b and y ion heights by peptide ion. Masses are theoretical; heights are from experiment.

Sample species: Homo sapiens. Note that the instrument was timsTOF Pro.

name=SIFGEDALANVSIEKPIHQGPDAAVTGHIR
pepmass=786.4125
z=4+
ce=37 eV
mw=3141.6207
|Mass|relative abundance|ion|
|---:|---:|---:|
|348.192|66|b3|
|470.254|84|y9++|
|482.283|32|y4|
|534.256|54|b5|
|583.331|55|y5|
|611.320|35|y12++|
|679.850|58|y13++|
|682.399|27|y6|
|720.320|95|b7|
|736.392|100|y14++|
|753.437|9|y7|
|784.918|41|y15++|
|824.474|42|y8|
|848.966|53|y16++|
|913.487|77|y17++|
|970.029|21|y18++|
|1013.545|63|y19++|
|1036.553|38|y10|
|1063.079|15|y20++|
|1093.575|21|y11|
|1120.101|35|y21++|
|1155.619|59|y22++|

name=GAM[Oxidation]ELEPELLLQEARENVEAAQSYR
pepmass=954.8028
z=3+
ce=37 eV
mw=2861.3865
|Mass|relative abundance|ion|
|---:|---:|---:|
|519.254|30|y9++|
|553.273|64|y4|
|624.310|76|y5|
|882.437|60|y15++|
|923.458|67|y8|
|938.979|73|y16++|
|986.450|100|b9|
|1155.568|49|b21++|
|1173.090|52|y20++|
|1344.645|90|b24++|
|1367.671|36|y23++|

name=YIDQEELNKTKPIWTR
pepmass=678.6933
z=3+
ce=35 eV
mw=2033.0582
|Mass|relative abundance|ion|
|---:|---:|---:|
|277.155|12|b2|
|392.182|17|b3|
|400.742|11|y6++|
|462.246|6|y3|
|515.314|11|y8++|
|520.240|6|b4|
|572.335|30|y9++|
|575.330|11|y4|
|628.877|12|y10++|
|649.283|6|b5|
|672.383|55|y5|
|693.399|8|y11++|
|757.920|9|y12++|
|800.478|7|y6|
|821.949|14|y13++|
|879.463|47|y14++|
|879.957|100|b14++|
|891.409|6|b7|
|901.525|8|y7|
|930.481|6|b15++|
|936.005|12|y15++|
|1029.620|11|y8|
|1143.663|11|y9|
|1234.595|5|b10|
|1256.747|7|y10|

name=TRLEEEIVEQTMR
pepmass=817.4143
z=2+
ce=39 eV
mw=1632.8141
|Mass|relative abundance|ion|
|---:|---:|---:|
|664.308|100|y5|
|758.368|64|b6|
|763.377|97|y6|
|871.452|70|b7|
|1005.503|60|y8|
|1099.563|82|b9|
|1459.710|41|b12|

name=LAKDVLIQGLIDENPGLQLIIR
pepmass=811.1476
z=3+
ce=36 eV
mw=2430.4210
|Mass|relative abundance|ion|
|---:|---:|---:|
|441.276|100|b8++|
|455.298|86|y8++|
|512.319|75|y9++|
|526.329|66|b10++|
|582.871|55|b11++|
|640.385|80|b12++|
|640.403|82|b6|
|642.430|78|y5|
|753.487|36|b7|
|755.514|35|y6|
|761.927|70|b14++|
|812.535|44|y7|
|839.978|38|y15++|
|881.545|24|b8|
|895.507|32|b17++|
|896.520|50|y16++|
|909.588|83|y8|
|938.567|56|b9|
|1016.078|69|b19++|
|1023.631|36|y9|
|1051.651|49|b10|
|1072.620|18|b20++|
|1152.674|18|y10|
|1164.735|36|b11|
|1279.762|44|b12|

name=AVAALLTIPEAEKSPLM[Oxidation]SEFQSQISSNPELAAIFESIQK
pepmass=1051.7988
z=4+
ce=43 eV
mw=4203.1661
|Mass|relative abundance|ion|
|---:|---:|---:|
|313.187|73|b4|
|426.271|52|b5|
|539.355|70|b6|
|673.372|100|y12++|
|751.398|97|y6|
|864.483|24|y7|
|935.520|70|y8|
|1345.736|57|y12|

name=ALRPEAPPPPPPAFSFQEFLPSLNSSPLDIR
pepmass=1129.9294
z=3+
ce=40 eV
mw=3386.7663
|Mass|relative abundance|ion|
|---:|---:|---:|
|288.203|68|y2|
|416.737|35|b8++|
|513.790|48|b10++|
|567.325|42|b5|
|599.825|58|y11++|
|613.367|21|y5|
|638.362|45|b6|
|646.362|32|b13++|
|656.367|67|y12++|
|719.896|72|b14++|
|729.901|60|y13++|
|735.415|46|b7|
|763.412|53|b15++|
|787.431|27|y7|
|832.468|43|b8|
|836.946|30|b16++|
|900.975|24|b17++|
|901.474|33|y8|
|965.497|51|b18++|
|1014.558|51|y9|
|1026.573|57|b10|
|1039.031|100|b19++|
|1095.573|73|b20++|
|1181.608|44|y21++|
|1187.615|86|b22++|
|1198.643|12|y11|
|1311.727|33|y12|
|1344.695|44|b25++|

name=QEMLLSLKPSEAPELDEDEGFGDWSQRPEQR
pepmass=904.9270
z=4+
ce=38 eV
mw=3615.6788
|Mass|relative abundance|ion|
|---:|---:|---:|
|303.178|44|y2|
|389.149|83|b3|
|450.736|100|y7++|
|529.273|89|y4|
|615.317|53|b5|
|629.800|79|y10++|
|664.350|97|b12++|
|685.374|59|y5|
|702.349|51|b6|
|731.845|74|y12++|
|796.366|63|y13++|
|815.433|35|b7|
|853.880|76|y14++|
|943.528|31|b8|
|975.914|76|y16++|
|1032.456|74|y17++|
|1096.978|68|y18++|
|1145.504|95|y19++|
|1181.023|75|y20++|
|1256.656|76|b11|
|1327.693|45|b12|
|1337.586|65|y23++|

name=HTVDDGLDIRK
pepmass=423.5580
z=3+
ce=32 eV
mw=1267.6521
|Mass|relative abundance|ion|
|---:|---:|---:|
|239.114|91|b2|
|338.182|67|b3|
|416.298|85|y3|
|453.209|100|b4|
|531.325|77|y4|
|625.258|37|b6|
|644.409|51|y5|
|701.430|30|y6|
|931.484|43|y8|

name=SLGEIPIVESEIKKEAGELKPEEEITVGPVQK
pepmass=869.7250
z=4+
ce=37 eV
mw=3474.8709
|Mass|relative abundance|ion|
|---:|---:|---:|
|387.187|65|b4|
|471.293|47|y4|
|500.271|88|b5|
|663.351|100|y12++|
|710.408|20|b7|
|728.430|39|y7|
|783.940|56|y14++|
|1325.695|12|y12|
|1374.731|53|b25++|
|1488.811|62|y27++|